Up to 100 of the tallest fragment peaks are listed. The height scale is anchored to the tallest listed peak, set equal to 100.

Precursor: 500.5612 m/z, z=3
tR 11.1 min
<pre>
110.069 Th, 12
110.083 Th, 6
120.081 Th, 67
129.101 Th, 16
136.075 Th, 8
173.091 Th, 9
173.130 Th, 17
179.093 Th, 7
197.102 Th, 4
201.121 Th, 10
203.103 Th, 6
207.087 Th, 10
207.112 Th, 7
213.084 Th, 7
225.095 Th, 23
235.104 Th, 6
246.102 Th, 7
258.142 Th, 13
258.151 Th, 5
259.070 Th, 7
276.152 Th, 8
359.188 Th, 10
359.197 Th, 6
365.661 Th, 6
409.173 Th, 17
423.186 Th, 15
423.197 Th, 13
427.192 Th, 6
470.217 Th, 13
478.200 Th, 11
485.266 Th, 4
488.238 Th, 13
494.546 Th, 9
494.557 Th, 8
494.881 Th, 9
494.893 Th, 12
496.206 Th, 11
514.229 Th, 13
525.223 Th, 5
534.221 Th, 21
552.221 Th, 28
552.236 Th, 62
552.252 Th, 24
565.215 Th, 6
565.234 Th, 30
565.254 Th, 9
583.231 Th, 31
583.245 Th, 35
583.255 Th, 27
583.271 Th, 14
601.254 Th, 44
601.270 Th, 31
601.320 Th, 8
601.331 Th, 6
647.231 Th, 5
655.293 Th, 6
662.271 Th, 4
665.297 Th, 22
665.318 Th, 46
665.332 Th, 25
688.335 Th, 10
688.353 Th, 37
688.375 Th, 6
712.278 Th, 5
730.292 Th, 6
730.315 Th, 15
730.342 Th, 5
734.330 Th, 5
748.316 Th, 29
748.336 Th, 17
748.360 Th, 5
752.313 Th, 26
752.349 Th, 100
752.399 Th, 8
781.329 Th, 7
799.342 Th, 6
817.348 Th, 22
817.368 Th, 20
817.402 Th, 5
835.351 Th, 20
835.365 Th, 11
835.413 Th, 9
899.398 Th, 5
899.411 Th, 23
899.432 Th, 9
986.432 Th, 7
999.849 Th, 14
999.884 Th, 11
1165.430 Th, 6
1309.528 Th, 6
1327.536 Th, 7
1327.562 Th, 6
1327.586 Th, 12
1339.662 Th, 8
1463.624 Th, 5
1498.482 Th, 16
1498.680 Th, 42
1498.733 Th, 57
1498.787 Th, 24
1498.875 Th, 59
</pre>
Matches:
- HSTTSSFSIEM[Oxidation]EK - firm, 99%
PTMs: oxidation on M11 | Molecular formula: C62H98N16O25S | Bond coverage: 9 of 12 | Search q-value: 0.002 | From protein: Nuclear receptor coactivator 4 (NCOA4, Q13772) | Position in protein: 275-287 | Neutral mass: 1498.662 Da | Residues whose order the peaks leave open: H1-S2, E12-K13
Annotated peaks:
276.152: y2 +EK
423.186: y3 +M[Oxidation]
552.236: y4 +E
665.318: y5 +I
752.349: y6 +S
899.411: y7 +F
986.432: y8 +S
225.095: b2 +HS
427.192: b4 +TT
514.229: b5 +S
601.254: b6 +S
748.336: b7 +F
835.365: b8 +S
129.101: y1-H2O
258.142: y2-H2O
534.221: y4-H2O
601.320: y5-CH4SO
688.353: y6-CH4SO
734.330: y6-H2O
835.413: y7-CH4SO
207.087: b2-H2O
496.206: b5-H2O
583.245: b6-H2O
730.315: b7-H2O
365.661: b7-H2O++
817.348: b8-H2O
409.173: b8-H2O++
197.102: a2
494.557: precursor-H2O+++
494.881: precursor-NH3+++
110.069: immonium H
120.081: immonium F
494.893: precursor-H2O+++ 13C

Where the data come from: The sample material stems from Homo sapiens. Conditions of this sample: run type: fraction series; strain: IHW09084; material: HLA-homozygous B lymphoblastoid cells; medium: RPMI with 15% fetal bovine serum and sodium pyruvate; extract: HLA-DQ-bound peptides (SPVL3 antibody affinity eluate); fraction: RP-HPLC fraction 19. Prep note: protease digestion skipped. Data acquired on TripleTOF 5600.